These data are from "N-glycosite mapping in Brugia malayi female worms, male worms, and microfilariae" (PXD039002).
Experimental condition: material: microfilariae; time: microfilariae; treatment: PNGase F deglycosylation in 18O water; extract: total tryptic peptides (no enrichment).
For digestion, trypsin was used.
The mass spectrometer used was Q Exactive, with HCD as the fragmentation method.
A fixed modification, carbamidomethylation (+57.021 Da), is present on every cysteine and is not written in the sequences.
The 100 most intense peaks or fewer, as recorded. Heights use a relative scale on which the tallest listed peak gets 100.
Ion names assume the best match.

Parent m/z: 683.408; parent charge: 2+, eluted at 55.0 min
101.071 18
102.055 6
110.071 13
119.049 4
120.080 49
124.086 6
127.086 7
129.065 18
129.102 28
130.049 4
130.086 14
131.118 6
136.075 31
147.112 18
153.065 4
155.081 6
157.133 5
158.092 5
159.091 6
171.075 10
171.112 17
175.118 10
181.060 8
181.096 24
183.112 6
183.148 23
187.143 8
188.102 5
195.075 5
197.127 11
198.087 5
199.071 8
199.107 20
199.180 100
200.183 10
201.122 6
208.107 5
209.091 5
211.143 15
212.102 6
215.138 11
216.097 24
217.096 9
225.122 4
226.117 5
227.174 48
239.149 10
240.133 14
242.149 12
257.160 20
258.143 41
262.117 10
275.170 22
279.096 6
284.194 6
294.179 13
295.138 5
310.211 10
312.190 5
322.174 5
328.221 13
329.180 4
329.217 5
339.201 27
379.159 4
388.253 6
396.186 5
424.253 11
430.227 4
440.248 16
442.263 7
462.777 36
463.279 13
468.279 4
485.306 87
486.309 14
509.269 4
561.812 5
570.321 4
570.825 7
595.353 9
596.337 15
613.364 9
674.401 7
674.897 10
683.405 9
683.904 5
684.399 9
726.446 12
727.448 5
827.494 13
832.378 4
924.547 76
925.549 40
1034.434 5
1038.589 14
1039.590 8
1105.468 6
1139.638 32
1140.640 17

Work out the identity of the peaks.
101.071 → Imm-Q
129.102 → y1-18
130.086 → y1-17
147.112 → y1
171.112 → internal PT-28
181.096 → internal PT-18
183.148 → internal PI-28
187.143 → internal IT-28
188.102 → internal TN-28
197.127 → internal IT-18
198.087 → internal TN-18
199.107 → internal PT
199.180 → a2
200.183 → a2 isotope
211.143 → internal PI
212.102 → internal NP
215.138 → internal IT
216.097 → internal TN
226.117 → internal QP
227.174 → b2
242.149 → internal LQ
257.160 → y2-18
258.143 → y2-17
275.170 → y2
294.179 → internal PTL-18
310.211 → b3-18
312.190 → internal PTL
328.221 → b3
329.180 → internal ITN
339.201 → internal LQP
388.253 → y3
424.253 → b4-18
440.248 → internal PTLQ
442.263 → b4
462.777 → y8^2
463.279 → y8^2 isotope
468.279 → y4-17
485.306 → y4
486.309 → y4 isotope
561.812 → y10-17^2
570.321 → y10^2
596.337 → y5-17
613.364 → y5
674.401 → prec-18^2
674.897 → prec-17^2
683.405 → prec^2
683.904 → prec^2 isotope
726.446 → y6
727.448 → y6 isotope
827.494 → y7
924.547 → y8
925.549 → y8 isotope
1038.589 → y9
1039.590 → y9 isotope
1139.638 → y10
1140.640 → y10 isotope

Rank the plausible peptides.
IITNPTLQPIQK [0.99]

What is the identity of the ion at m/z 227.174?
Identity of m/z 227.174: b2 - the first 2 residues (II), charge 1+.